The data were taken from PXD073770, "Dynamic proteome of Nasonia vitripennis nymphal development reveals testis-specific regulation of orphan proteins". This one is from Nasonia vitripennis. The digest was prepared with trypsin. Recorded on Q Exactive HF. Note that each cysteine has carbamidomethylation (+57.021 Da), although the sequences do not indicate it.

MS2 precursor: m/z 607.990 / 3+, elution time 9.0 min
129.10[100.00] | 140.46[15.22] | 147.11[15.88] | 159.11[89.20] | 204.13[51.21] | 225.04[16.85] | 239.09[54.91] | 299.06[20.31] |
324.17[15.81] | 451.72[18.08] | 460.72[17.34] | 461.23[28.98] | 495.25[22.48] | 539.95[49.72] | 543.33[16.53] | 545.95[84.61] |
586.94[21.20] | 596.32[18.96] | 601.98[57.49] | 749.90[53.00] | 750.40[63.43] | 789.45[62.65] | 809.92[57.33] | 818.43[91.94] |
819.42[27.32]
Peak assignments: 147.11 (y1), 204.13 (y2), 789.45 (y7), 749.90 (y13^2), 818.43 (y14^2), 545.95 (y14^3), 324.17 (b3), 460.72 (b8^2), 809.92 (b14^2), 129.10 (y1-18), 451.72 (b8-18^2), 159.11 (a2), 601.98 (precursor-18^3), 750.40 (y13^2 13C)
Leading candidate: SVHSDRHTITVKQEGK, probability 90%
Mods: none
Chemical formula: C76H128N26O26
Calculated mass: 1820.9493 Da
Cleavages seen: 6 of 15
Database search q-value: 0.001
Neutral mass: 1820.948 Da